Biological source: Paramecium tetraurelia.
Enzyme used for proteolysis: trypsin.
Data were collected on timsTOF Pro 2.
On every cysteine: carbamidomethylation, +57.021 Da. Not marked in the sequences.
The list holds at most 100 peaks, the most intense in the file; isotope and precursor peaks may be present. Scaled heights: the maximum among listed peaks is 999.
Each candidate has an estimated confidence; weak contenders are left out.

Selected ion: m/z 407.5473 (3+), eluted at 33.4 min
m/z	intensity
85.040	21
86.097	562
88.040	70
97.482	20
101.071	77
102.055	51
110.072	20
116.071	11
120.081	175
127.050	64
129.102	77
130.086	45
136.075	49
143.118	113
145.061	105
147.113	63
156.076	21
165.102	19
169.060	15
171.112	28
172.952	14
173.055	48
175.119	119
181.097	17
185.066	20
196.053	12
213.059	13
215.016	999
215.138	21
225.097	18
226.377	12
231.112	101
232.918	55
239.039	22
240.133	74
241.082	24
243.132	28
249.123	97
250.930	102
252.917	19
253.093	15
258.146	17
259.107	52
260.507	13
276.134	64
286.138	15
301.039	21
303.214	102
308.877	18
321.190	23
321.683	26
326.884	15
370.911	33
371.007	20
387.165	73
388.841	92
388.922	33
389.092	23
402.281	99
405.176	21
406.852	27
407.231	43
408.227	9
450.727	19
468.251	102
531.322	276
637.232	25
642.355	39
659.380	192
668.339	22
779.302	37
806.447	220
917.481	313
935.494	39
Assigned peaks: imm L/I (86.097) | a1 (88.040) | imm Q (101.071) | imm E (102.055) | imm F (120.081) | int(GL-CO) (143.118) | a2 (145.061) | int(GL) (171.112) | b2 (173.055) | y1 (175.119) | int(LE-CO) (215.138) | int(LE) (243.132) | a3 (258.146) | int(FQ) (276.134) | b3 (286.138) | y2 (303.214) | y5-H2O 2+ (321.190) | y5-NH3 2+ (321.683) | int(EFQ-H2O) (387.165) | y3 (402.281) | int(EFQ) (405.176) | y7 2+ (468.251) | y4 (531.322) | y5-NH3 (642.355) | y5 (659.380) | y6 (806.447) | y7-H2O (917.481) | y7 (935.494)
Top hit: DGLEFQEVKR
How sure: almost certain
Modifications: none; Monoisotopic mass: 1219.6197 Da; Precursor error: +0.3 ppm; Bond coverage: 8 of 9; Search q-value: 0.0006; Precursor neutral mass: 1219.620 Da; Stretches of unproven order: D1-G2